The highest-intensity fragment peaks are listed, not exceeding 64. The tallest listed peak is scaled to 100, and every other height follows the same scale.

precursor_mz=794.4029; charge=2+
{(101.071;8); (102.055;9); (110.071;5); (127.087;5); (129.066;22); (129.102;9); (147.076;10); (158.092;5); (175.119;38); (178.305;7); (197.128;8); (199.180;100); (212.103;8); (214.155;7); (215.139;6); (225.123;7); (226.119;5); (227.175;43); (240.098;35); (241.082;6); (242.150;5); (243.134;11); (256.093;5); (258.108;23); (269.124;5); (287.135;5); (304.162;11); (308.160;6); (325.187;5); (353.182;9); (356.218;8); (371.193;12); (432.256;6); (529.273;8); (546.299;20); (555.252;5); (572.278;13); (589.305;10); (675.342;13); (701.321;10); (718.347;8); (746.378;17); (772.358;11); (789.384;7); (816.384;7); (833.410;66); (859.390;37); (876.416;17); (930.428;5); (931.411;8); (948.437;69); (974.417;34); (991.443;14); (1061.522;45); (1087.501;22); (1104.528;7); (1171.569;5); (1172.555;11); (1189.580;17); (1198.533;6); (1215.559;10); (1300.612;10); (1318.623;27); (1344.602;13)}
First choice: [Carbamyl]-LIEQLDSAENKER
Probability: 0.70
Also possible: anything else - 0.30
Fragment ions: imm Q at 101.071; imm E at 102.055; a(1) at 129.102; y(1)-NH3 at 158.092; y(1) at 175.119; y(2)-NH3 at 287.135; y(2) at 304.162; internal IEQ-H2O at 353.182; internal IEQ at 371.193; y(3) at 432.256; y(4)-NH3 at 529.273; y(4) at 546.299; y(5) at 675.342; y(6) at 746.378; y(7)-NH3 at 816.384; y(7) at 833.410; y(8)-H2O at 930.428; y(8)-NH3 at 931.411; y(8) at 948.437; y(9) at 1061.522; y(10)-H2O at 1171.569; y(10)-NH3 at 1172.555; y(10) at 1189.580; y(11)-H2O at 1300.612; y(11) at 1318.623

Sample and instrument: Organism: Scylla paramamosain. Protease: trypsin. Setup: Orbitrap Fusion Lumos, HCD.